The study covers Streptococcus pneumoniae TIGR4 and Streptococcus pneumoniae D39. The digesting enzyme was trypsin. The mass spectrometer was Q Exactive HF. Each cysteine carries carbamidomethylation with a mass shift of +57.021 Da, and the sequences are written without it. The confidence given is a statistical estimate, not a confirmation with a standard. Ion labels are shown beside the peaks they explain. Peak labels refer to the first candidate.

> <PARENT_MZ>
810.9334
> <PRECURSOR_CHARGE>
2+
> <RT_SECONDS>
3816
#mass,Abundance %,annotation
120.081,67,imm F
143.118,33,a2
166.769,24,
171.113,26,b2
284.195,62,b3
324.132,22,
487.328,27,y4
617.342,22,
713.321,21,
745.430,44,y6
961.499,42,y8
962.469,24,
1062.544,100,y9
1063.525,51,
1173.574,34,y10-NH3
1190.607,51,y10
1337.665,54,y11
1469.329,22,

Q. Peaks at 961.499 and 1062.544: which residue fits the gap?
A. The interval measures 101.045 and matches threonine (T), residue mass 101.048.

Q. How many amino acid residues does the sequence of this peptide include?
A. Length: 14 residues.

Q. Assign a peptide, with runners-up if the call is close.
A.
#1 GLIFQTTDEEALRK: firm, 99%

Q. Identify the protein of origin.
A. Tyrosine--tRNA ligase (tyrS, Q04I74, Streptococcus pneumoniae), residues 11 to 24.

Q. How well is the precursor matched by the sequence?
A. Calculation gives m/z 810.9332, hence an error of +0.2 ppm.